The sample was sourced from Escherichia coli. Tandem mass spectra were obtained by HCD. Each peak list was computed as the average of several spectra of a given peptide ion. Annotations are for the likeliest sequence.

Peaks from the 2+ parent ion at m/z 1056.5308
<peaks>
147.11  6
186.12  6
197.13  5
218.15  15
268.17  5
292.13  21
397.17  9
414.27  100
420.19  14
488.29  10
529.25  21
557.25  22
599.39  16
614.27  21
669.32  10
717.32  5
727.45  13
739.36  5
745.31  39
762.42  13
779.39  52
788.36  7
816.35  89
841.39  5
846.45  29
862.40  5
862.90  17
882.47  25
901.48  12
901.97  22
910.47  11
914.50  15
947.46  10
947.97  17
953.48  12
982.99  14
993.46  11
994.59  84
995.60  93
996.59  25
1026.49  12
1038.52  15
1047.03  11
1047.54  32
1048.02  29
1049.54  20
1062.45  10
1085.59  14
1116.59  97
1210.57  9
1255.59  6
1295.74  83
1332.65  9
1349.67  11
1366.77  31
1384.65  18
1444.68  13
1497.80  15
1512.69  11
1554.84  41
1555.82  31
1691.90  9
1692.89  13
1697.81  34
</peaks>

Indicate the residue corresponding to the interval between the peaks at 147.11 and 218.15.
Measured gap 71.04 versus residue mass 71.04: a match to alanine (A).

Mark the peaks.
y1	147.11
y2	218.15
internal PVA	268.17
b2	292.13
internal HGMA	397.17
y4	414.27
b3	420.19
a4	529.25
b4	557.25
b5	614.27
a6	717.32
b6	745.31
a7	788.36
b7	816.35
b14-NH3++	841.39
y16-H2O++	901.97
b16++	947.97
b9	1026.49
prec-H2O++	1047.54
prec-NH3++	1048.02
b11	1255.59
b12	1384.65
b13	1512.69
y14	1555.82
y15	1692.89

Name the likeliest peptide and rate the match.
  YQQHGMAPLTQEQK(+58.01)PVAK	very high

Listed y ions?
y1, y2, y4, y14 and y15.

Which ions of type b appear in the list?
b2, b3, b4, b5, b6, b7, b9, b11, b12, b13 and b16.

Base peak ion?
The signal at m/z 414.27 corresponds to y4, namely the last 4 residues (PVAK), charge 1+.

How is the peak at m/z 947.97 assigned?
The peak at m/z 947.97 comes from b16++, that is, the first 16 residues (YQQHGMAPLTQEQKPV), charge 2+.